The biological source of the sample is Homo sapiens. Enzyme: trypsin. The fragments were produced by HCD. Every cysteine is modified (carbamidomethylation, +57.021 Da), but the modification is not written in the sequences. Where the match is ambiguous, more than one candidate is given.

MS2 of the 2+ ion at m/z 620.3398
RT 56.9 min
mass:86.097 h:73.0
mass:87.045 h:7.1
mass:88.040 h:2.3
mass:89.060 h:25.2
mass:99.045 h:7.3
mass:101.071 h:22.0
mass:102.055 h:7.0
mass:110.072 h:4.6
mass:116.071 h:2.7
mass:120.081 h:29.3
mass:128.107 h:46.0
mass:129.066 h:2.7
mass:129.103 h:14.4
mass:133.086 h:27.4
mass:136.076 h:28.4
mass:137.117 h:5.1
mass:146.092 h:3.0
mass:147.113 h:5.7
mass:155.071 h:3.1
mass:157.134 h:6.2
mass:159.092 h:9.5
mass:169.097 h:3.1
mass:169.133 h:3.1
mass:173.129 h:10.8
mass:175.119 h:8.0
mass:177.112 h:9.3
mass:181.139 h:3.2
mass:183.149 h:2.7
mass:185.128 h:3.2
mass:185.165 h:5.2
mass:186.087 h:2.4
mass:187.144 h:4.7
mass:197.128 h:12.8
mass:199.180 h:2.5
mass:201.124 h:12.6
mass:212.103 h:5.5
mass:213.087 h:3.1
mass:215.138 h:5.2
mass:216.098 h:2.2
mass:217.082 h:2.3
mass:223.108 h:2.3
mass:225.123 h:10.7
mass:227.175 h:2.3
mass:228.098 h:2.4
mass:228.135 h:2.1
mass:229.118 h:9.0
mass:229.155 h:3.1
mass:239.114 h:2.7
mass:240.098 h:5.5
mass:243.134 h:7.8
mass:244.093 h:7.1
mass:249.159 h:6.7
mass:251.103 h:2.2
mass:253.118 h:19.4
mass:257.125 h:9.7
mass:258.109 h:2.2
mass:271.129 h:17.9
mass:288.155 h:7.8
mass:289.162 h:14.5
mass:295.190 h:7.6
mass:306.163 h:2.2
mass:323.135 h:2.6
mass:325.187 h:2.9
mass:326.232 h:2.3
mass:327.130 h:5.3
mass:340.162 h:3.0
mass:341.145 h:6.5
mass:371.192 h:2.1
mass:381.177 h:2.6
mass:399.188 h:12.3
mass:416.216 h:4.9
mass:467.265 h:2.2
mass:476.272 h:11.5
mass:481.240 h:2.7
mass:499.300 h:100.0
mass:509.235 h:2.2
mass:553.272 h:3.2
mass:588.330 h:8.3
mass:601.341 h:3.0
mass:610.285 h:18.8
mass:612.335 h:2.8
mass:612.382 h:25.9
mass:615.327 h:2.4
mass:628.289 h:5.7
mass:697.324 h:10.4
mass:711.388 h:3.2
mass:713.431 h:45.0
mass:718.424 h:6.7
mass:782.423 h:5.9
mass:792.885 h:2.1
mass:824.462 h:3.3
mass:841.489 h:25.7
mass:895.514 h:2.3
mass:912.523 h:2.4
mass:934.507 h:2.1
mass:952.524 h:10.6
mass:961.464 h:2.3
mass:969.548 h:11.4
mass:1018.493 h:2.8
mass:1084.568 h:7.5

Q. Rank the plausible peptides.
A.
* [Acetyl]-LDQQTLPLGGR, confident, 99%

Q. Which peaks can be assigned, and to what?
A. imm L/I (86.097) | imm D (88.040) | imm Q (101.071) | a1 (128.107) | y1 (175.119) | internal TL-CO (187.144) | internal TL-H2O (197.128) | internal TL (215.138) | internal DQ-CO (216.098) | internal LGG (228.135) | a2 (243.134) | internal DQ (244.093) | b2-H2O (253.118) | internal QQ (257.125) | b2 (271.129) | y3 (289.162) | internal PLGG (325.187) | a3 (371.192) | b3-H2O (381.177) | b3 (399.188) | y9-H2O^2+ (476.272) | y5 (499.300) | b4-H2O (509.235) | b5-H2O (610.285) | y6 (612.382) | b5 (628.289) | y7 (713.431) | y8-NH3 (824.462) | y8 (841.489) | y9-NH3 (952.524) | y9 (969.548) | y10 (1084.568)

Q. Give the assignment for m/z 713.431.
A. Ion: y7. m/z: 713.431. Corresponds to the last 7 residues (TLPLGGR), charge 1+.

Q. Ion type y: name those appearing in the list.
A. y1, y3, y5, y6, y7, y8, y9 and y10.

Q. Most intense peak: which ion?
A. The ion y5 accounts for m/z 499.300: the last 5 residues (PLGGR), charge 1+.